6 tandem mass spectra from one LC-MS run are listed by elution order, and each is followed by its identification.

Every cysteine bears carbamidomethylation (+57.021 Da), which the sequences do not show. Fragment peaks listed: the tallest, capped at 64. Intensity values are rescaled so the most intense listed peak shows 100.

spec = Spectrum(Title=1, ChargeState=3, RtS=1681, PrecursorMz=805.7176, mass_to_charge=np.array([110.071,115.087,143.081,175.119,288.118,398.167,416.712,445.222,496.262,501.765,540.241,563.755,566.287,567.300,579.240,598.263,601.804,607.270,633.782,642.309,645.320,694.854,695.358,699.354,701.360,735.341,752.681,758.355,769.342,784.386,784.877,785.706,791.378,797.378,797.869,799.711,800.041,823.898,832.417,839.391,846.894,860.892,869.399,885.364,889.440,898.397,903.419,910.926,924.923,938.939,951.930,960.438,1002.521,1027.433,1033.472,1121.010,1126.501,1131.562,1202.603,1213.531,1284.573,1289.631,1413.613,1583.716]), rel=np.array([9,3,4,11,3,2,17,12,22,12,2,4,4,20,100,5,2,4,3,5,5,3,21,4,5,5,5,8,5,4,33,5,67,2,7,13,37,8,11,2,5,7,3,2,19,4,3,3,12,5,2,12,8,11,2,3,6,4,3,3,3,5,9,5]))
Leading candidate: (carb)-VPREEDEEVSAELGHQAPSHR
Certainty: near certain
Alternative assignments: nothing close
Modified residues: carbamylation on the N-terminus; Mass error: +4.1 ppm
Assigned peaks: 175.119 -> y(1) | 496.262 -> y(4) | 567.300 -> y(5) | 695.358 -> y(6) | 832.417 -> y(7) | 416.712 -> y(7)++ | 889.440 -> y(8) | 445.222 -> y(8)++ | 1002.521 -> y(9) | 501.765 -> y(9)++ | 1131.562 -> y(10) | 566.287 -> y(10)++ | 1202.603 -> y(11) | 601.804 -> y(11)++ | 1289.631 -> y(12) | 645.320 -> y(12)++ | 694.854 -> y(13)++ | 823.898 -> y(15)++ | 758.355 -> y(20)+++ | 143.081 -> b(1) | 769.342 -> b(6) | 898.397 -> b(7) | 1027.433 -> b(8) | 1126.501 -> b(9) | 563.755 -> b(9)++ | 1213.531 -> b(10) | 607.270 -> b(10)++ | 1284.573 -> b(11) | 1413.613 -> b(12) | 1583.716 -> b(14) | 860.892 -> b(15)++ | 924.923 -> b(16)++ | 960.438 -> b(17)++ | 1121.010 -> b(20)++ | 598.263 -> b(10)-H2O++ | 633.782 -> b(11)-H2O++ | 951.930 -> b(17)-NH3++ | 115.087 -> a(1) | 799.711 -> parent-H2O+++ | 800.041 -> parent-NH3+++ | 288.118 -> int. SAE | 110.071 -> H immonium

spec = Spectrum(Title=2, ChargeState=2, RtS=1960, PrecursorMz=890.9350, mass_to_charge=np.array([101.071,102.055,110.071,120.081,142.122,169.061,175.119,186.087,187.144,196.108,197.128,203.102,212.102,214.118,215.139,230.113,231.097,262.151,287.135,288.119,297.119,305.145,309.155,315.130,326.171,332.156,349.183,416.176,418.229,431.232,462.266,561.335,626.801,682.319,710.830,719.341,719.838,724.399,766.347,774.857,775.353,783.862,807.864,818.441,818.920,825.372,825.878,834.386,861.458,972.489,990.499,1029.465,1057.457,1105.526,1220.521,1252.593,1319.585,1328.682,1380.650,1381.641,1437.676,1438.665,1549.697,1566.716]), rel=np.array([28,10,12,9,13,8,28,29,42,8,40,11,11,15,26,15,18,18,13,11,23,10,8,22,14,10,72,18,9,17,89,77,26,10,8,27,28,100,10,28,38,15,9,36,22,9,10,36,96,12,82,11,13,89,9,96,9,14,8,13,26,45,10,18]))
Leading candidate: ITQ(deam)GQFDEHYVLSSR
Certainty: very likely
Alternative assignments: ITQGQ(deam)FDEHYVLSSR, long shot
Modified residues: deamidation on Q3; Mass error: +7.1 ppm
Assigned peaks under the best match: 175.119 -> y(1) | 262.151 -> y(2) | 349.183 -> y(3) | 462.266 -> y(4) | 561.335 -> y(5) | 724.399 -> y(6) | 861.458 -> y(7) | 431.232 -> y(7)++ | 990.499 -> y(8) | 1105.526 -> y(9) | 1252.593 -> y(10) | 626.801 -> y(10)++ | 1380.650 -> y(11) | 1437.676 -> y(12) | 719.341 -> y(12)++ | 1566.716 -> y(13) | 783.862 -> y(13)++ | 834.386 -> y(14)++ | 215.139 -> b(2) | 1057.457 -> b(9) | 1220.521 -> b(10) | 1319.585 -> b(11) | 332.156 -> y(3)-NH3 | 972.489 -> y(8)-H2O | 682.319 -> y(11)-NH3++ | 710.830 -> y(12)-NH3++ | 1549.697 -> y(13)-NH3 | 774.857 -> y(13)-H2O++ | 775.353 -> y(13)-NH3++ | 825.878 -> y(14)-NH3++ | 197.128 -> b(2)-H2O | 326.171 -> b(3)-H2O | 187.144 -> a(2) | 1029.465 -> a(9) | 186.087 -> int. GQ | 203.102 -> int. TQ(deam)-CO | 231.097 -> int. TQ(deam) | 288.119 -> int. TQ(deam)G | 315.130 -> int. Q(deam)GQ | 416.176 -> int. TQ(deam)GQ | 101.071 -> Q immonium | 102.055 -> E immonium | 110.071 -> H immonium | 120.081 -> F immonium | 719.838 -> y(12)++ isotope | 1381.641 -> y(11) isotope

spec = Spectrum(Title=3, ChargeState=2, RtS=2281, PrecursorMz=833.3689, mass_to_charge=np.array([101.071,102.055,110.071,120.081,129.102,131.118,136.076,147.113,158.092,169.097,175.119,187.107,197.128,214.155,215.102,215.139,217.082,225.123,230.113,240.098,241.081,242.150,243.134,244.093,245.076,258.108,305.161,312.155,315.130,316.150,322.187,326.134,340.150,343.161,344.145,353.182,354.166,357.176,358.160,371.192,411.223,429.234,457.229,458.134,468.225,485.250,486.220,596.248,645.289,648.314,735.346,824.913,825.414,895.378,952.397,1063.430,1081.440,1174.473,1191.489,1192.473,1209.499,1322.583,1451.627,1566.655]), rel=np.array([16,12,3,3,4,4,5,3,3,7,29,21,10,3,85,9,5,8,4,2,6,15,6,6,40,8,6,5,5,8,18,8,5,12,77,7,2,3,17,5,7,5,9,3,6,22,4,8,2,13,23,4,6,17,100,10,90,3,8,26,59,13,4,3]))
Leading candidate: VDQ(deam)LQEGCSYYFR
Certainty: near certain
Alternative assignments: nothing close
Modified residues: deamidation on Q3; Mass error: +5.5 ppm
Assigned peaks: 175.119 -> y(1) | 322.187 -> y(2) | 485.250 -> y(3) | 648.314 -> y(4) | 735.346 -> y(5) | 895.378 -> y(6) | 952.397 -> y(7) | 1081.440 -> y(8) | 1209.499 -> y(9) | 1322.583 -> y(10) | 1451.627 -> y(11) | 1566.655 -> y(12) | 215.102 -> b(2) | 344.145 -> b(3) | 457.229 -> b(4) | 158.092 -> y(1)-NH3 | 305.161 -> y(2)-NH3 | 468.225 -> y(3)-NH3 | 1063.430 -> y(8)-H2O | 1191.489 -> y(9)-H2O | 1192.473 -> y(9)-NH3 | 596.248 -> y(9)-H2O++ | 326.134 -> b(3)-H2O | 187.107 -> a(2) | 316.150 -> a(3) | 429.234 -> a(4) | 214.155 -> int. LQ-CO | 215.139 -> int. Q(deam)L-CO | 217.082 -> int. DQ(deam)-CO | 230.113 -> int. QE-CO | 240.098 -> int. QE-H2O | 242.150 -> int. LQ | 243.134 -> int. Q(deam)L | 245.076 -> int. DQ(deam) | 258.108 -> int. QE | 315.130 -> int. QEG | 358.160 -> int. DQ(deam)L | 371.192 -> int. Q(deam)LQ | 486.220 -> int. DQ(deam)LQ | 101.071 -> Q immonium | 102.055 -> E immonium | 120.081 -> F immonium | 136.076 -> Y immonium

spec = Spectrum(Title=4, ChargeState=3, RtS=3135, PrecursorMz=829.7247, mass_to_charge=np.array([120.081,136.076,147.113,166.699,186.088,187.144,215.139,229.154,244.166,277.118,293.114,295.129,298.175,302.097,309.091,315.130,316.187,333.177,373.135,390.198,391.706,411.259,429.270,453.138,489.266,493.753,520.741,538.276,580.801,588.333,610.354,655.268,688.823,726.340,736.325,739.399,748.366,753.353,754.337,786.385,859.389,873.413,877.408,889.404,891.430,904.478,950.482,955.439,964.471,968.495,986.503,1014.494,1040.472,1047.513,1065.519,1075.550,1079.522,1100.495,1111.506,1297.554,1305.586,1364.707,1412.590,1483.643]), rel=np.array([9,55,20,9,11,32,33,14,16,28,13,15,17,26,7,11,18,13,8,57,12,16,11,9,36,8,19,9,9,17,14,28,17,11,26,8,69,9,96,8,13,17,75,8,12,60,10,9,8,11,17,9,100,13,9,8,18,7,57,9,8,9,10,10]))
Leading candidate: TLTISQCSLADDAAYQ(deam)CVVGGEK
Certainty: near certain
Alternative assignments: nothing close
Modified residues: deamidation on Q16; Mass error: +8.7 ppm
Assigned peaks: 147.113 -> y(1) | 333.177 -> y(3) | 390.198 -> y(4) | 489.266 -> y(5) | 588.333 -> y(6) | 748.366 -> y(7) | 877.408 -> y(8) | 1040.472 -> y(9) | 520.741 -> y(9)++ | 1111.506 -> y(10) | 1412.590 -> y(13) | 1483.643 -> y(14) | 215.139 -> b(2) | 316.187 -> b(3) | 429.270 -> b(4) | 891.430 -> b(8) | 1075.550 -> b(10) | 1305.586 -> b(12) | 859.389 -> y(8)-H2O | 298.175 -> b(3)-H2O | 411.259 -> b(4)-H2O | 786.385 -> b(7)-H2O | 873.413 -> b(8)-H2O | 986.503 -> b(9)-H2O | 187.144 -> a(2) | 293.114 -> int. YQ(deam) | 302.097 -> int. ADD | 373.135 -> int. ADDA | 136.076 -> Y immonium

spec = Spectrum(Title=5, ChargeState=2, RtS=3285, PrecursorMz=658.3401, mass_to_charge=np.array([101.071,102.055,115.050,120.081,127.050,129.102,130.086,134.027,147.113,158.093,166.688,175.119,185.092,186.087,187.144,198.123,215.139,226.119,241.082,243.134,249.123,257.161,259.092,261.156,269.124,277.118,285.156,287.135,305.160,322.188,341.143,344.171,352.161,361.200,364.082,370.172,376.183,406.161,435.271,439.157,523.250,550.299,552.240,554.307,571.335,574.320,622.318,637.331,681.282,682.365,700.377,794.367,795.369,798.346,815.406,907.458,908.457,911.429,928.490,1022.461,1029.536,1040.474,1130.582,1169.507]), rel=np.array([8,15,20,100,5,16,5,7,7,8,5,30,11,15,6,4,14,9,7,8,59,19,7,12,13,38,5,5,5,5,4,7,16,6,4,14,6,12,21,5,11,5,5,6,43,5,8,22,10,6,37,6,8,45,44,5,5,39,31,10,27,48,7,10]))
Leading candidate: (carb)-AATTLDEPIWR
Certainty: near certain
Alternative assignments: nothing close
Modified residues: carbamylation on the N-terminus; Mass error: +6.7 ppm
Assigned peaks: 175.119 -> y(1) | 361.200 -> y(2) | 571.335 -> y(4) | 700.377 -> y(5) | 815.406 -> y(6) | 928.490 -> y(7) | 1029.536 -> y(8) | 1130.582 -> y(9) | 115.050 -> b(1) | 186.087 -> b(2) | 287.135 -> b(3) | 344.171 -> y(2)-NH3 | 554.307 -> y(4)-NH3 | 682.365 -> y(5)-H2O | 269.124 -> b(3)-H2O | 370.172 -> b(4)-H2O | 158.093 -> a(2) | 102.055 -> E immonium

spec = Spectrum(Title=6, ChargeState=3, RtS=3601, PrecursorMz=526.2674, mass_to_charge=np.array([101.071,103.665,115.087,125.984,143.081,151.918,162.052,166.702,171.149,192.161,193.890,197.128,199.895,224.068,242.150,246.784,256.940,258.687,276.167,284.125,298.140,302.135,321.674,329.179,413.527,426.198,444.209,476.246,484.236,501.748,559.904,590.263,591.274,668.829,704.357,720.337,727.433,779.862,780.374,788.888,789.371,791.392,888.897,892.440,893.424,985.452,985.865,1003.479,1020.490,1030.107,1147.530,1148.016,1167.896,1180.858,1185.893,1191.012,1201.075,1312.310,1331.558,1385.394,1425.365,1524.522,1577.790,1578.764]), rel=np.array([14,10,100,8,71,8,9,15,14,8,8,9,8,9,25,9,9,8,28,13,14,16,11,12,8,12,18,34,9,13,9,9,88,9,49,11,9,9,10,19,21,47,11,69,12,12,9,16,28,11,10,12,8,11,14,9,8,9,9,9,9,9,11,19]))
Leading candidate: (carb)-VVDSLQTSLDAETR
Certainty: near certain
Alternative assignments: nothing close
Modified residues: carbamylation on the N-terminus; Mass error: +4.0 ppm
Assigned peaks: 276.167 -> y(2) | 476.246 -> y(4) | 591.274 -> y(5) | 704.357 -> y(6) | 791.392 -> y(7) | 892.440 -> y(8) | 1020.490 -> y(9) | 143.081 -> b(1) | 242.150 -> b(2) | 444.209 -> b(4) | 501.748 -> y(9)-H2O++ | 426.198 -> b(4)-H2O | 115.087 -> a(1) | 329.179 -> a(3) | 284.125 -> int. VDS-H2O | 302.135 -> int. VDS | 101.071 -> Q immonium

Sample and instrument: organism=Homo sapiens. Experimental condition: clinical group: histologically normal; time: adult; material: heart; extract: basic reversed-phase peptide fractionation; method: basic reversed-phase fractionation, LTQ Orbitrap Velos; fraction: 01. Proteolytic enzyme: trypsin. Fragmentation type: HCD.